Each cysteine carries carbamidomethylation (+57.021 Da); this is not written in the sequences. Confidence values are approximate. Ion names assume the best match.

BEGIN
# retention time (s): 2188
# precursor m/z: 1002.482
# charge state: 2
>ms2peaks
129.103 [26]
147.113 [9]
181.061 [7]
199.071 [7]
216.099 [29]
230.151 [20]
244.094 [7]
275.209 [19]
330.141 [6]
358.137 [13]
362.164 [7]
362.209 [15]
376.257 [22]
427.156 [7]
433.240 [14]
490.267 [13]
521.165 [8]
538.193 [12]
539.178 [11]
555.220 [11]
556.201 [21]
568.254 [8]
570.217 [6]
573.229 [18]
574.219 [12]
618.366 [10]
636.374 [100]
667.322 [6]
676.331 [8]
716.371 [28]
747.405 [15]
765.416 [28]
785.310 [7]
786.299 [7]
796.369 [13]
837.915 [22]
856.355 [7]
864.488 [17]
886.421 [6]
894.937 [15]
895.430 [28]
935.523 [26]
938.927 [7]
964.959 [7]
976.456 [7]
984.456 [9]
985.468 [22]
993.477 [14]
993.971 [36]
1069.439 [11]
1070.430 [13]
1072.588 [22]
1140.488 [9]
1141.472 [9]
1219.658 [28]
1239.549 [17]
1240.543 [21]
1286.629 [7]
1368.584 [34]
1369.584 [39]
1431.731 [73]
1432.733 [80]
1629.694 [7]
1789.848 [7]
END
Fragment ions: y1 +K at 147.113; y2 +K at 275.209; y3 +T at 376.257; y5 +PY at 636.374; y6 +E at 765.416; y7 +V at 864.488; y8 +A at 935.523; y9 +H at 1072.588; y10 +F at 1219.658; y12 +PD at 1431.731; y12++ at 716.371; y15++ +GGE at 837.915; y16++ +N at 894.937; b2 +SQ at 216.099; b3 +N at 330.141; b6 +GGE at 573.229; b8 +PD at 785.310; b10 +FH at 1069.439; b12 +AV at 1239.549; b13 +E at 1368.584; y1-H2O at 129.103; y5-H2O at 618.366; y6-H2O at 747.405; y16-NH3++ at 886.421; b2-NH3 at 199.071; b5-NH3 at 427.156; b6-H2O at 555.220; b6-NH3 at 556.201; precursor-H2O++ at 993.477; precursor-NH3++ at 993.971; int(TK) at 230.151; int(GGE) at 244.094; int(NGGE) at 358.137; int(PYTK) at 490.267; int(PDFHA) at 568.254; int(PDFHAV) at 667.322; y16++ isotope at 895.430; b12 isotope at 1240.543; b13 isotope at 1369.584; y12 isotope at 1432.733
Leading candidate: SQNGGEPDFHAVEPYTKK
Chance of being right: 99%
Modified residues: none; Molecular formula: C88H130N24O30; Protein match: Signal transducer and activator of transcription 1-alpha/beta (STAT1, P42224); Residues: 620-637; Protein's organism: Homo sapiens; Measured neutral mass: 2002.949 Da; Stretches of unproven order: S1-Q2, G4-E6, P7-D8, P14-Y15

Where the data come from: Organism(s): Homo sapiens. The protease used was trypsin. For these spectra the fragmentation method was HCD.